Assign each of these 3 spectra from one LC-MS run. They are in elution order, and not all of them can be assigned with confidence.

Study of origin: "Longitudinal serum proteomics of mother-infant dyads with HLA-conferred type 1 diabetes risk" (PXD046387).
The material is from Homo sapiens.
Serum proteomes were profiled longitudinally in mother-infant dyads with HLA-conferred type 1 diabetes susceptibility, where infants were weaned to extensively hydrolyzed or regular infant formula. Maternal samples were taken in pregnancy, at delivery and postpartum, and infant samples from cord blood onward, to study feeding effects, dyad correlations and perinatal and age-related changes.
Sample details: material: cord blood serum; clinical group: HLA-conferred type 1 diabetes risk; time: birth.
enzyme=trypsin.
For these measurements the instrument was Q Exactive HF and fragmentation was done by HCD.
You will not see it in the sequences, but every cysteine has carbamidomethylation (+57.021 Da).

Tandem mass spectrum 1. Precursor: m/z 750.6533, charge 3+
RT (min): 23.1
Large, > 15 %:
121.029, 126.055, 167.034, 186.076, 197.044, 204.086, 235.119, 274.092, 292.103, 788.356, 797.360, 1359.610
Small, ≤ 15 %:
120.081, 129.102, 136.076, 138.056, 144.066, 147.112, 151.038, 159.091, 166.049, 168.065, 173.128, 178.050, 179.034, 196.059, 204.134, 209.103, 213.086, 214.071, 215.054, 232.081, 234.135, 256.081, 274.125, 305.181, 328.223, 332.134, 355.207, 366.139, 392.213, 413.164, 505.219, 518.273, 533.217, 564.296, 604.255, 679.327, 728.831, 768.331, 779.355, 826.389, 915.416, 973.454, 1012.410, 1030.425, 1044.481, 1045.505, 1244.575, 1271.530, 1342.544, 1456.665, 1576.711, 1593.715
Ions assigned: 147.112 (y1), 204.134 (y2), 305.181 (y3), 392.213 (y4), 564.296 (y6), 679.327 (y7), 826.389 (y8), 973.454 (y9), 1244.575 (y12), 1359.610 (y13), 1456.665 (y14), 728.831 (y14 2+), 235.119 (b2), 768.331 (b7), 1030.425 (b9), 129.102 (y1-H2O), 332.134 (b3-H2O), 1012.410 (b9-H2O), 1271.530 (b12-H2O), 138.056 (ox HexNAc fragment), 144.066 (ox HexNAc fragment), 168.065 (ox HexNAc-2H2O), 186.076 (ox HexNAc-H2O), 204.086 (ox HexNAc), 274.092 (ox NeuAc-H2O), 292.103 (ox NeuAc), 366.139 (ox HexHexNAc), 797.360 (Y0 2+), 1593.715 (Y0), 213.086 (internal PD), 413.164 (internal PDEA), 120.081 (imm F)
Suggested sequence: HPDEAAFFDTASTGK with O-linked sugar of composition HexNAc1Hex1NeuAc1 (+656.228 Da) (unlocalised), probability 90%

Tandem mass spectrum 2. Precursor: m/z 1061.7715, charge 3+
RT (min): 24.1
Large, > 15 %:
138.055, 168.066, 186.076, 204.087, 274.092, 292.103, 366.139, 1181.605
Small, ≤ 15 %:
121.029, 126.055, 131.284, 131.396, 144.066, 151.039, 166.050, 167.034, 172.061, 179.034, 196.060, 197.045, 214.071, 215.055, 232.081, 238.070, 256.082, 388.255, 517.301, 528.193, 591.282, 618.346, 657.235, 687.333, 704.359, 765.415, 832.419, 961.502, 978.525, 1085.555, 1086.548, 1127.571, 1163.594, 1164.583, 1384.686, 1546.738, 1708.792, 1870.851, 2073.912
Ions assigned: 388.255 (y3), 517.301 (y4), 618.346 (y5), 765.415 (y6), 591.282 (b5), 704.359 (b6), 832.419 (b7), 687.333 (b6-NH3), 138.055 (ox HexNAc fragment), 144.066 (ox HexNAc fragment), 168.066 (ox HexNAc-2H2O), 186.076 (ox HexNAc-H2O), 204.087 (ox HexNAc), 274.092 (ox NeuAc-H2O), 292.103 (ox NeuAc), 366.139 (ox HexHexNAc), 528.193 (ox Hex2HexNAc), 657.235 (ox HexHexNAcNeuAc), 978.525 (Y0), 1181.605 (Y1), 1384.686 (Y2), 1546.738 (Y3), 1708.792 (Y4), 1870.851 (Y5)
Suggested sequence: VN[+2204.7724]FTEIQK, probability 90%
Precursor error: +0.6 ppm; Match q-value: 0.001

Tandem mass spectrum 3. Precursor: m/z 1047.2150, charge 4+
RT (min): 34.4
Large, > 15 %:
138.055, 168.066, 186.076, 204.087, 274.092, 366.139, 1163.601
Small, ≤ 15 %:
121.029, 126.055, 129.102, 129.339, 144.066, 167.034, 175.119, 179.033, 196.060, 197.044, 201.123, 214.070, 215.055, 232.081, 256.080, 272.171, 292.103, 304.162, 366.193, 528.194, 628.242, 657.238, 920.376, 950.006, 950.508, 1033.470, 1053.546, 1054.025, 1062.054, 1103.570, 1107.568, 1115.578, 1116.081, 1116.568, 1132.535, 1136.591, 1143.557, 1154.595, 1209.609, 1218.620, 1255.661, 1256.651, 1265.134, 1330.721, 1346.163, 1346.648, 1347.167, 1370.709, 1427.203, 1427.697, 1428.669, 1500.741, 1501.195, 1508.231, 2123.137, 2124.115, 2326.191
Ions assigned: -
Suggested sequence: none found